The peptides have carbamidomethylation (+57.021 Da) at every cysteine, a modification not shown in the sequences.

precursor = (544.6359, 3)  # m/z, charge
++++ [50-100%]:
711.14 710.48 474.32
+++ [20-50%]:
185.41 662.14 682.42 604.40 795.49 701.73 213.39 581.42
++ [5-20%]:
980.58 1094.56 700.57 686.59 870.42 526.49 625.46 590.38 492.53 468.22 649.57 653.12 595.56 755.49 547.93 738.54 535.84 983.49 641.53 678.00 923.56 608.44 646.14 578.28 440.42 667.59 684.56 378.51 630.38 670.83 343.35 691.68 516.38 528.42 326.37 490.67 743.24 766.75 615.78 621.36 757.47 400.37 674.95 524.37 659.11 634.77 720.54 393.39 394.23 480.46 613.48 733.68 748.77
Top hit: VIPDLNGKLTGMAFR (99%)
Error: -0.4 ppm
Bonds covered: 11 of 14
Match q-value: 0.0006
Species: Pogona vitticeps
Measured neutral mass: 1630.886 Da
Stretches of unproven order: V1-I2, A13-R15
Annotation:
mz,ion
393.39,y3
524.37,y4
581.42,y5
682.42,y6
795.49,y7
923.56,y8
980.58,y9
1094.56,y10
547.93,y10(2+)
604.40,y11(2+)
662.14,y12(2+)
710.48,y13(2+)
474.32,y13(3+)
526.49,b10(2+)
595.56,y11-H2O(2+)
653.12,y12-H2O(2+)
720.54,b14-H2O(2+)
213.39,b4(2+) or b2

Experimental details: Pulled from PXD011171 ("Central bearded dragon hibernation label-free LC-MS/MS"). Sampled organism(s): Pogona vitticeps. The protease here was trypsin. Recorded on Orbitrap Fusion Lumos. The fragment scans are low resolution (about ±0.5 m/z).